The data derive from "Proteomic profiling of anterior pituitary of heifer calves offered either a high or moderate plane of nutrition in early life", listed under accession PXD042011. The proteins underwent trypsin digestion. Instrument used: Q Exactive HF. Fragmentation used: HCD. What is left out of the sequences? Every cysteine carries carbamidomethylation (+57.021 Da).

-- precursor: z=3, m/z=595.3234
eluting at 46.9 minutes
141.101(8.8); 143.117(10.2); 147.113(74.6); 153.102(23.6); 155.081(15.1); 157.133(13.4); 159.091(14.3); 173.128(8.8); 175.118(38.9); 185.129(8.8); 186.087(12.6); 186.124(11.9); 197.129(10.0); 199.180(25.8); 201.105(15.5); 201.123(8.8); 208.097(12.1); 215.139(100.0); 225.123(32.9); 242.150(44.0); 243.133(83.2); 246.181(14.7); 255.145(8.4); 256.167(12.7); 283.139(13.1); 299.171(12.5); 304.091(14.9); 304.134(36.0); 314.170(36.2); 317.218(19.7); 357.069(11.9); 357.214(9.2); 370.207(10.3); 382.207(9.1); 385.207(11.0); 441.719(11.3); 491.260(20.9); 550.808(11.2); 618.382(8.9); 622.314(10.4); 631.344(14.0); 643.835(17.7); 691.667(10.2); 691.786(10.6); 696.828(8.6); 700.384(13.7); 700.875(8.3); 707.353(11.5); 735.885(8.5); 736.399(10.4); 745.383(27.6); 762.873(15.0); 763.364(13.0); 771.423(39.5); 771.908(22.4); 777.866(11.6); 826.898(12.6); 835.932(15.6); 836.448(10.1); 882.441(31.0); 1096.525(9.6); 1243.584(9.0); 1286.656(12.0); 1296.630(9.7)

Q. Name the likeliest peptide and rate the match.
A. LEAAIADAEQRGELAVK [confident]

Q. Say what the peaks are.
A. 147.113 is y1 | 157.133 is int. AI-28 | 185.129 is int. AI | 215.139 is a2 | 225.123 is b2-18 | 243.133 is b2 | 246.181 is y2 | 256.167 is int. AAI | 314.170 is b3 | 317.218 is y3 | 357.214 is a4 | 385.207 is b4 | 550.808 is y10^2+ | 643.835 is y12^2+ | 700.384 is y13^2+ | 735.885 is y14^2+ | 771.423 is y15^2+ | 835.932 is y16^2+ | 1286.656 is y12

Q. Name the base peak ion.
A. You are looking at a2 at m/z 215.139, which corresponds to the first 2 residues (LE), charge 1+, minus CO.

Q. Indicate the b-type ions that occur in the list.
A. b2, b3 and b4.

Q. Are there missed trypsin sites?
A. It contains 1, located after R11.

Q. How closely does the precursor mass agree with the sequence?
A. Taking 595.3231 as the calculated m/z, the error equals +0.4 ppm.